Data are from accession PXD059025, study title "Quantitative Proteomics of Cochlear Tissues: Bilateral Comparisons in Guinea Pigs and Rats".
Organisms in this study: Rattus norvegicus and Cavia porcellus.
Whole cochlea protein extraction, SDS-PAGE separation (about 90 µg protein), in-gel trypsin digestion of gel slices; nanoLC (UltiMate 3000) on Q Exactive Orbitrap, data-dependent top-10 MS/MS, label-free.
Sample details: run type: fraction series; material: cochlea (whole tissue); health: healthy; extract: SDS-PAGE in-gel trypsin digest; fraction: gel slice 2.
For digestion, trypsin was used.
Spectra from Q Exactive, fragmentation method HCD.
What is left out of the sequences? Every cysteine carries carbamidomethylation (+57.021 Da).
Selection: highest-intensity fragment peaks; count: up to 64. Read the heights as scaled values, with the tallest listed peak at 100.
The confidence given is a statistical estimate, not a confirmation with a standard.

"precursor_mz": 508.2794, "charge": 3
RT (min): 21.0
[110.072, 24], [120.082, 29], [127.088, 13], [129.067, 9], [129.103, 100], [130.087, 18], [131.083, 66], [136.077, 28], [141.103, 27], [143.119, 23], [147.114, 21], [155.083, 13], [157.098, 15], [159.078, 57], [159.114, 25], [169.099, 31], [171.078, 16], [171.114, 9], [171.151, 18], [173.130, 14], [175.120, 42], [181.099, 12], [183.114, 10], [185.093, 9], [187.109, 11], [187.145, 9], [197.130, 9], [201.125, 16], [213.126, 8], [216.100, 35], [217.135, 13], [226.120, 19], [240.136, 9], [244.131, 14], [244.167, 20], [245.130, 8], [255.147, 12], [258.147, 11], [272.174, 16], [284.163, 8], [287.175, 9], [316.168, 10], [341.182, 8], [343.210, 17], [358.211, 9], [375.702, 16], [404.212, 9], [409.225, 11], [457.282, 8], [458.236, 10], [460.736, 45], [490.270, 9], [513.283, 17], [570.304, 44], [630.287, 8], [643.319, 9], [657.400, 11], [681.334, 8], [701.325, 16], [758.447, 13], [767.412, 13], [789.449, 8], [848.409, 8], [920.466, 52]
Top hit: QQEIMAFILQSSK
Assignment confidence: 55%
Could also be: anything else [45%]
Precursor neutral mass: 1521.816 Da
Peak assignments: 120.08: imm. F, 129.10: y1-H2O, 130.09: y1-NH3, 147.11: y1, 630.29: b5, 657.40: y6-H2O, 701.33: b6, 848.41: b7